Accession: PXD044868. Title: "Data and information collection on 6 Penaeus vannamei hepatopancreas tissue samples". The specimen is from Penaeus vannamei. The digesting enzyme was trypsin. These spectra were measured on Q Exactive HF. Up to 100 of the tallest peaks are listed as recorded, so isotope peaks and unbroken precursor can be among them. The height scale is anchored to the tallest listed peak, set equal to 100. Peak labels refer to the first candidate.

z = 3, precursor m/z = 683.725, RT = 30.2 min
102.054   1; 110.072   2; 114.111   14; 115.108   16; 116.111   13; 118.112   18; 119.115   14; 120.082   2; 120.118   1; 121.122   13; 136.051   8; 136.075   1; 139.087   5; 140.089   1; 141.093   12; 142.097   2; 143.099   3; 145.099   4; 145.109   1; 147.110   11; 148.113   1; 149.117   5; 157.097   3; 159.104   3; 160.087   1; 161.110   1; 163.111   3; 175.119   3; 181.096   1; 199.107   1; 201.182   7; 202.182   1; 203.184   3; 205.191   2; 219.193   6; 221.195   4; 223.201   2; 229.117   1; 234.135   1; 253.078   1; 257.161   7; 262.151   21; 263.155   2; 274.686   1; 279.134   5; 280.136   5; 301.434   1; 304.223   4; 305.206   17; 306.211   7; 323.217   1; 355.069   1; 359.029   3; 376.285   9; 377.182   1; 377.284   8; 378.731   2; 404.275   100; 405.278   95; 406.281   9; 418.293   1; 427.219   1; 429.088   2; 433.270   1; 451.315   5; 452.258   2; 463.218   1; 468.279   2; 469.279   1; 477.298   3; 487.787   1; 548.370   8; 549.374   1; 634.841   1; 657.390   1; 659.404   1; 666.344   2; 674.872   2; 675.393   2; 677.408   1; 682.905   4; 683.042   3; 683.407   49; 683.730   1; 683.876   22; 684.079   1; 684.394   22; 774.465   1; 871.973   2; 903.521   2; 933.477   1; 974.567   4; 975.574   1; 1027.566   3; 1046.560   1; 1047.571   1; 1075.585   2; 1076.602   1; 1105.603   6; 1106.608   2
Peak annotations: 451.315 = y1 +K(itraq8) | 548.370 = y2 +P | 274.686 = y2++ | 677.408 = y3 +E | 974.567 = y6 +PTV | 487.787 = y6++ | 477.298 = b2 +(itraq8)-AT | 675.393 = b4 +PT | 774.465 = b5 +V | 903.521 = b6 +E | 1075.585 = b8 +AT | 659.404 = y3-H2O | 657.390 = b4-H2O | 102.054 = immonium E | 114.111 = reporter ion | 115.108 = reporter ion | 116.111 = reporter ion | 118.112 = reporter ion | 119.115 = reporter ion | 120.118 = reporter ion | 121.122 = reporter ion | 549.374 = y2 isotope | 975.574 = y6 isotope
Rank 1: (itraq8)-ATPTVEATPTVEPK(itraq8) (probable, 90%)
Measured neutral mass: 2048.153 Da